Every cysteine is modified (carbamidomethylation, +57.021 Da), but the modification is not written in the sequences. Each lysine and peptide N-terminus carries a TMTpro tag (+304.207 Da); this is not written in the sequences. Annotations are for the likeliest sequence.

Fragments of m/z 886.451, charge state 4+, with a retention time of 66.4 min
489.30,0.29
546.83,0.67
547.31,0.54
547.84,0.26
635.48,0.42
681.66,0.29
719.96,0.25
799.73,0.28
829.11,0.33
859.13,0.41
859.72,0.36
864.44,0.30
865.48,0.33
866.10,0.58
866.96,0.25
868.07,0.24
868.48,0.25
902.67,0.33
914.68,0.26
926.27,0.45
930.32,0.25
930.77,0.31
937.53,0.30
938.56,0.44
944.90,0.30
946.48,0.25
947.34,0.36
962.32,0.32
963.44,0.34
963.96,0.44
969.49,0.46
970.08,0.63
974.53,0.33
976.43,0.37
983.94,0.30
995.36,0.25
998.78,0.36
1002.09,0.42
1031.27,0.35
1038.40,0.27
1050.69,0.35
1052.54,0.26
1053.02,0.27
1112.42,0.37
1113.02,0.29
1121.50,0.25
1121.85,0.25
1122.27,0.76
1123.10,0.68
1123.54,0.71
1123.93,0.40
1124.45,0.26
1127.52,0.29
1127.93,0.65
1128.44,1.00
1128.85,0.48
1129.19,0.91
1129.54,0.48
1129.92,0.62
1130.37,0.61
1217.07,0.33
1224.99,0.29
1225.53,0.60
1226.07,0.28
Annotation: 998.78 b_15++, 865.48 b_5+, 864.44 y_9+, 946.48 b_6-H2O+
Putative peptide: FVNEAVM(+15.99)CLQEGILATPAEGDIGAVFGLGFP
Confidence in the match: low, 60%
Observed mass: 3541.775 Da

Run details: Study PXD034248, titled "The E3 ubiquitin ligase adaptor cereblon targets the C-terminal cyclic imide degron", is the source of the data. Species sampled: Homo sapiens. Protein cleavage by trypsin. MS/MS fragmentation: CID. MS2 resolution: low (0.5 m/z tolerance).